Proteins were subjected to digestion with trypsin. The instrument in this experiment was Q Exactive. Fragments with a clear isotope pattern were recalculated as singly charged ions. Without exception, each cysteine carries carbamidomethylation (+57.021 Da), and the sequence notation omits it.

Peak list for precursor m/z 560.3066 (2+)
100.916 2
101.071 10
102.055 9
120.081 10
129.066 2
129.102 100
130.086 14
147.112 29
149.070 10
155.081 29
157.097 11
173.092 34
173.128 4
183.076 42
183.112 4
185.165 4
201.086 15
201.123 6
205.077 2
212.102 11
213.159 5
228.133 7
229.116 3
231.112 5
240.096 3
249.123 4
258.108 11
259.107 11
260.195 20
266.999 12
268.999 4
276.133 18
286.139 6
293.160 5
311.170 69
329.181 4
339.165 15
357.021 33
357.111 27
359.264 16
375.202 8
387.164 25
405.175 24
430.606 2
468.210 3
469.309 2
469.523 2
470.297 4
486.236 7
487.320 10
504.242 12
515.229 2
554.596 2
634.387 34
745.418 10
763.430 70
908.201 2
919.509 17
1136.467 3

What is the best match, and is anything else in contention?
  EAGVEFQVLK (0.99)

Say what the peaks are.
{"129.102": "y1-H2O", "763.430": "y6", "183.076": "b2-H2O", "173.092": "a2", "634.387": "y5", "147.112": "y1", "387.164": "internal-EFQ-H2O", "405.175": "internal-EFQ", "260.195": "y2", "276.133": "internal-FQ", "919.509": "y8", "359.264": "y3", "201.086": "b2", "339.165": "b4-H2O", "130.086": "y1-NH3", "504.242": "internal-VEFQ", "157.097": "internal-GV", "258.108": "b3", "487.320": "y4", "745.418": "y6-H2O", "101.071": "Imm-Q", "120.081": "Imm-F", "102.055": "a1", "375.202": "internal-FQV", "228.133": "internal-QV", "286.139": "internal-GVE", "201.123": "internal-VE-CO", "213.159": "internal-VL", "470.297": "y4-NH3", "185.165": "internal-VL-CO", "229.116": "internal-VE", "468.210": "b5-H2O", "240.096": "b3-H2O", "129.066": "internal-AG", "469.309": "y4-H2O"}

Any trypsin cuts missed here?
It has none.